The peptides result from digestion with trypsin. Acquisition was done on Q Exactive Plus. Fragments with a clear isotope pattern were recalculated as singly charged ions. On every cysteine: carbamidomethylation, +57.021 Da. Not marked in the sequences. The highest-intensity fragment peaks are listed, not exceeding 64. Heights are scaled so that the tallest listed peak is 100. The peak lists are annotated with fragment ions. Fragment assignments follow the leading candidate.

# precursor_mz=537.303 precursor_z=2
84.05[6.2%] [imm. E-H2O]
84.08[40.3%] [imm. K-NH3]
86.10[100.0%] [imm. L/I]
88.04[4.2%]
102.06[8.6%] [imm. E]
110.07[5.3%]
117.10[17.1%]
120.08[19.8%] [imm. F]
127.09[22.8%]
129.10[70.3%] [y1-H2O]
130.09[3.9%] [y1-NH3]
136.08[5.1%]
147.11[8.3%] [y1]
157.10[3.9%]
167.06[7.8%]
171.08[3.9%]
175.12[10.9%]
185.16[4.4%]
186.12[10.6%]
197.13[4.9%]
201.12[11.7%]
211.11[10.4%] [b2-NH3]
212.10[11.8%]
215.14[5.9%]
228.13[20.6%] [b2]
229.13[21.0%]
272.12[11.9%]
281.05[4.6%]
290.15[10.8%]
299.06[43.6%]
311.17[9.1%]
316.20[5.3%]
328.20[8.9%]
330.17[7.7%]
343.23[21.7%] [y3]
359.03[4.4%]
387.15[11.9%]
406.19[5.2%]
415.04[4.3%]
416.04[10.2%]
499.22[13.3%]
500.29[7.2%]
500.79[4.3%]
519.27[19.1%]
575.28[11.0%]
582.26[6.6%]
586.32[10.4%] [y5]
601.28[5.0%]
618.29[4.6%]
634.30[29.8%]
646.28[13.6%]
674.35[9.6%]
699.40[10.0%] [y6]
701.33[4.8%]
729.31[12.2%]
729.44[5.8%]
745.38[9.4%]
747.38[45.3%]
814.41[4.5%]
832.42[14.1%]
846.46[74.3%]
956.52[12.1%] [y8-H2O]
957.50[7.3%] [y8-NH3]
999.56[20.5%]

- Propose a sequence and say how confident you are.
  VQFINEPVK 0.99

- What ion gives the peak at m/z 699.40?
  That peak, m/z 699.40, is y6: the last 6 residues (INEPVK), charge 1+.

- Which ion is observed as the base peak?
  m/z 86.10 is identified as imm. L/I, representing the immonium ion of leucine or isoleucine.

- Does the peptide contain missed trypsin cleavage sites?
  There are none.

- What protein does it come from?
  L,D-transpeptidase (DM877_02385, A0A4Q2ED65), residues 231 to 239 (not unique: other genes encoding it, 10).